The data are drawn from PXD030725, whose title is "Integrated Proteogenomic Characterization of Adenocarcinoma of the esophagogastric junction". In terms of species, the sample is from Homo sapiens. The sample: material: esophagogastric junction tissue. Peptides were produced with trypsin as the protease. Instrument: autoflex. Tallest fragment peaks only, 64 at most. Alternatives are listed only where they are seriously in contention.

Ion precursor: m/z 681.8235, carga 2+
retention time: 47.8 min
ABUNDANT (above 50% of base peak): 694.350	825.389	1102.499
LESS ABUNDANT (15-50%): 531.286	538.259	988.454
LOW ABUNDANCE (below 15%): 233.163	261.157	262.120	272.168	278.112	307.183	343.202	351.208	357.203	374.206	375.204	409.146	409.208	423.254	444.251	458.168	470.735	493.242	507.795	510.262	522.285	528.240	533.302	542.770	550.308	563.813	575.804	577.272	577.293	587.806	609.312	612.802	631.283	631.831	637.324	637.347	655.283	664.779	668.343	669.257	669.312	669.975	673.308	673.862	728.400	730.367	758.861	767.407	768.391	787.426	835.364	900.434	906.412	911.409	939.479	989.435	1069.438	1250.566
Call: LFNYMYSTAPR
Confidence: 99%
Modifications: none
Precursor error: -8.3 ppm
Bonds covered: 8 of 10
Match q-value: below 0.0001
Observed mass: 1361.632 Da
Residues whose order the peaks leave open: L1-F2, P10-R11
Annotation:
- 233.163: a2
- 261.157: b2
- 272.168: y2
- 278.112: internal-NY
- 343.202: y3
- 375.204: b3
- 444.251: y4
- 531.286: y5
- 538.259: b4
- 669.312: b5
- 673.308: p-17(2+)
- 694.350: y6
- 825.389: y7
- 988.454: y8
- 1102.499: y9